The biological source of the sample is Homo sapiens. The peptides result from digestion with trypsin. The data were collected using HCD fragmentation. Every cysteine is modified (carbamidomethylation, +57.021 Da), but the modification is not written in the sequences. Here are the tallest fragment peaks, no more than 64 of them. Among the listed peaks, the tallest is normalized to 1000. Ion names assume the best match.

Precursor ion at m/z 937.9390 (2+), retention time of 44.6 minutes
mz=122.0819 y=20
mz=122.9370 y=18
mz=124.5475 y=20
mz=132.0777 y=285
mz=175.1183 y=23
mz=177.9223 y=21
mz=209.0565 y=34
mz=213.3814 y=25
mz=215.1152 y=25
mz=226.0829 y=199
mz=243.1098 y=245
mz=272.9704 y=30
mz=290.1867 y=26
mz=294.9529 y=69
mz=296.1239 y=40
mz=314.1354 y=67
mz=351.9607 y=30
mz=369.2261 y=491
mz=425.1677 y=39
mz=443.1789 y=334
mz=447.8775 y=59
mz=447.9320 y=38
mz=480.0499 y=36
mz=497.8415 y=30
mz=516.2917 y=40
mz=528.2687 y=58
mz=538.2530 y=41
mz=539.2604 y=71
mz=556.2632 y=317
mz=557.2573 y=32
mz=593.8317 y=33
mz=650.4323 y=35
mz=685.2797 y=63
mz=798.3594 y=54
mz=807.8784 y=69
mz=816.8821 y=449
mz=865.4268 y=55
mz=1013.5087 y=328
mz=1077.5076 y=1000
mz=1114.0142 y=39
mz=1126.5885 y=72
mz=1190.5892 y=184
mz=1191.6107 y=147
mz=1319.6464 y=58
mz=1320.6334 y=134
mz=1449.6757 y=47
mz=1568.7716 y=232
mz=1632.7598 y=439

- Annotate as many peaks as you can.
  * 175.1183 = y1 +R
* 369.2261 = y3 +PP
* 516.2917 = y4 +F
* 865.4268 = y7 +M[+15.9949]TT
* 1077.5076 = y9 +PD
* 539.2604 = y9++
* 1190.5892 = y10 +L
* 1319.6464 = y11 +E
* 1632.7598 = y14 +PSE
* 816.8821 = y14++
* 243.1098 = b2 +NQ
* 685.2797 = b6
* 798.3594 = b7 +L
* 1013.5087 = y9-CH4SO
* 1126.5885 = y10-CH4SO
* 1568.7716 = y14-CH4SO
* 807.8784 = y14-H2O++
* 226.0829 = b2-NH3
* 215.1152 = a2
* 296.1239 = internal PSE-H2O
* 314.1354 = internal PSE
* 443.1789 = internal PSEE
* 556.2632 = internal PSEEL

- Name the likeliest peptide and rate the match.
  NQPSEELPDM[+15.9949]TTFPPR 99%